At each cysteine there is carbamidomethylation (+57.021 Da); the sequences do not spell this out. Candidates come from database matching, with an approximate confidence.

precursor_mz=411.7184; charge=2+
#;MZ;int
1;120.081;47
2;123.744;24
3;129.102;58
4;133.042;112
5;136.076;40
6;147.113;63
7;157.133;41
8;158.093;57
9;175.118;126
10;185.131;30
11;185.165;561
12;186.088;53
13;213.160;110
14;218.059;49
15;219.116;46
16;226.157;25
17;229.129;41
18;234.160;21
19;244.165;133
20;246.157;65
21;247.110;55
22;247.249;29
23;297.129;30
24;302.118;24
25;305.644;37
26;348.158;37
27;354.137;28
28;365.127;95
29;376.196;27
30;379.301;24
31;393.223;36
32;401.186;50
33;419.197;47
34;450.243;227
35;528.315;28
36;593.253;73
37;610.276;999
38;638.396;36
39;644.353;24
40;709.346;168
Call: LVCGFAR, 0.99
Calculated mass: 821.4218 Da | Mass error: +0.6 ppm | Explained intensity: 76% | Cleavages seen: 6 of 6 | Protein: Propionyl CoA carboxylase beta subunit (lpg1827, Q5ZUH1) | Location: 327-333 | Precursor neutral mass: 821.422 Da | Peptide ends: one end was not made by the enzyme
Explained peaks: 120.081 immonium F, 133.042 immonium C(cam), 158.093 y1-NH3, 175.118 y1, 185.165 a2, 213.160 b2, 218.059 internal-CG, 229.129 y2-NH3, 246.157 y2, 297.129 y5-NH3++, 305.644 y5++, 365.127 internal-CGF, 376.196 y3-NH3, 393.223 y3, 450.243 y4, 593.253 y5-NH3, 610.276 y5, 709.346 y6

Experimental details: Organisms in this study: Legionella pneumophila subsp. pneumophila and Legionella pneumophila subsp. pneumophila str. Philadelphia 1. Proteins were digested with trypsin. Data acquired on Orbitrap Exploris 240.